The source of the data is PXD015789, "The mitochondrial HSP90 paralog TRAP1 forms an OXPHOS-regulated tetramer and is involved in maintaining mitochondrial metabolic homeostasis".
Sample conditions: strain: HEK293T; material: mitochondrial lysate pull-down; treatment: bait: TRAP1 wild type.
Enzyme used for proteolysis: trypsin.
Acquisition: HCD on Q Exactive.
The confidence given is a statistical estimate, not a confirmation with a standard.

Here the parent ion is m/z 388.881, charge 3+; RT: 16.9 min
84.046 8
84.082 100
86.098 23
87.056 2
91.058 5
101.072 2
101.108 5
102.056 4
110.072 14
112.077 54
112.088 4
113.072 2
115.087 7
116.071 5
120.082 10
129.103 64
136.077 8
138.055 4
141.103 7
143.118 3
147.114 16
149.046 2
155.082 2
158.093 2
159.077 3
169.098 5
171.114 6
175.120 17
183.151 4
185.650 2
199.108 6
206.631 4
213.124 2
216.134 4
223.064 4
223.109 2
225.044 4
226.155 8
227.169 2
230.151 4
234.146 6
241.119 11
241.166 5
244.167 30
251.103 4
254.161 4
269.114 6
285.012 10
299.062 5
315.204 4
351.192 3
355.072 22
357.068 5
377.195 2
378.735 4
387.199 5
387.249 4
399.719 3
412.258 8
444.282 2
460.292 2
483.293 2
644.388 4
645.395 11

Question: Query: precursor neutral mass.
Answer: (m/z − 1.00728) × 3 = 1163.621 Da.

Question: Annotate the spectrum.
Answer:
147.114 y1
244.167 y2
315.204 y3
412.258 y4
206.631 y4++
483.293 y5
269.114 b2
377.195 b7++
129.103 y1-H2O
226.155 y2-H2O
251.103 b2-H2O
112.077 a1
241.119 a2
84.046 imm E-H2O
84.082 imm K-NH3
101.108 imm K
102.056 imm E

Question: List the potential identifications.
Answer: [+42.0106]-PEPTKSAPAPK (99%)

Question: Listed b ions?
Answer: b2 and b7.

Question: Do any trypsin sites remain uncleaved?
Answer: 1, C-terminal to K5.

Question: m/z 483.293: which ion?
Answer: m/z 483.293 is assigned as y5, that is, the last 5 residues (APAPK), charge 1+.